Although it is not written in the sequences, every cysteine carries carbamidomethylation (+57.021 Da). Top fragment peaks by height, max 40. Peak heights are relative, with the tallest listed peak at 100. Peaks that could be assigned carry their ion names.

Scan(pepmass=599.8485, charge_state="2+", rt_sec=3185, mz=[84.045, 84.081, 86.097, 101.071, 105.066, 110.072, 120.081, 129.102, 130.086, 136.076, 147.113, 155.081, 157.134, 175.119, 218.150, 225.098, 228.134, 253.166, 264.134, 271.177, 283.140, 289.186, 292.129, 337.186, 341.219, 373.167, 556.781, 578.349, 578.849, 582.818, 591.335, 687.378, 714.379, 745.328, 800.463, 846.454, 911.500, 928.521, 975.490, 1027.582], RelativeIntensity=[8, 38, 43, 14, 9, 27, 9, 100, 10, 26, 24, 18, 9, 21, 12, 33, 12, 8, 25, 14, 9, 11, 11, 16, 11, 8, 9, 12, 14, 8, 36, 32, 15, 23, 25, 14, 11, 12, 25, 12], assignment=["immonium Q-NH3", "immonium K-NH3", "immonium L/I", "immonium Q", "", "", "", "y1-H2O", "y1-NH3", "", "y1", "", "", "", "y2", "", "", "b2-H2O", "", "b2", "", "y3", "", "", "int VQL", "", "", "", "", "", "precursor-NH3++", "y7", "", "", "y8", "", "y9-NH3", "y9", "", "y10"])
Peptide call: (carb)-KVQLGNVQAAK (65%); or K(carb)VQLGNVQAAK (25%)
Positional isomers that this scan does not fully resolve.

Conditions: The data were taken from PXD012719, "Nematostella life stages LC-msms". Source species: Nematostella vectensis. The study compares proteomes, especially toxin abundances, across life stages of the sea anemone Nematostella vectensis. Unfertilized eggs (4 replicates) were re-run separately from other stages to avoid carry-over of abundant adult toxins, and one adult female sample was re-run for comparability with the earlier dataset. The digesting enzyme was trypsin. The instrument in this experiment was Q Exactive; ions were fragmented by HCD.